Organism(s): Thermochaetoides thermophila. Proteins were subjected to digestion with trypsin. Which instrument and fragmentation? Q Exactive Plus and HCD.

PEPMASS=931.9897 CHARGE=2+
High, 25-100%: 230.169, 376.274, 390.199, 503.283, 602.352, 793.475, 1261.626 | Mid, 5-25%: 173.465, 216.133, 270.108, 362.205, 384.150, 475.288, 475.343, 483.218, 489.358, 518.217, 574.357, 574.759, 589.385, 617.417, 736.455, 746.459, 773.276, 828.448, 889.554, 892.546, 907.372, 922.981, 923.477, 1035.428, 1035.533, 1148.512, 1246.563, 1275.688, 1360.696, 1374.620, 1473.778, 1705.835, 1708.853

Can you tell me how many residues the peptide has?
It has 11 residues.

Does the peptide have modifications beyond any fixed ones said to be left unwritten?
The answer is yes: a TMT 6/10/11-plex tag on the N-terminus, carbamidomethylation on C1, carbamidomethylation on C6 and a TMT 6/10/11-plex tag on K11.

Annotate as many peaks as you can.
1261.626 y8, 602.352 b3, 503.283 b2, 376.274 y1, 230.169 tag ion, 390.199 b1, 574.357 a3, 1360.696 y9, 475.288 a2, 489.358 y2, 617.417 y3, 746.459 y4, 1035.533 y6, 362.205 a1, 1374.620 b9, 923.477 parent-NH3++, 773.276 internal PEC(cam)EEQ, 1473.778 y10, 1246.563 b8, 828.448 b5, 922.981 parent-H2O++

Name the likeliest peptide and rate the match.
1. (tmt)-C(cam)LVPEC(cam)EEQIK(tmt) (confidence 99%)

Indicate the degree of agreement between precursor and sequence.
The error is -1.9 ppm relative to the theoretical m/z of 931.9915.

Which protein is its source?
proline--tRNA ligase (CTHT_0036140, G0S7A3, Chaetomium thermophilum), residues 473 to 483.

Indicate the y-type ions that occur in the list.
y1, y2, y3, y4, y6, y8, y9 and y10.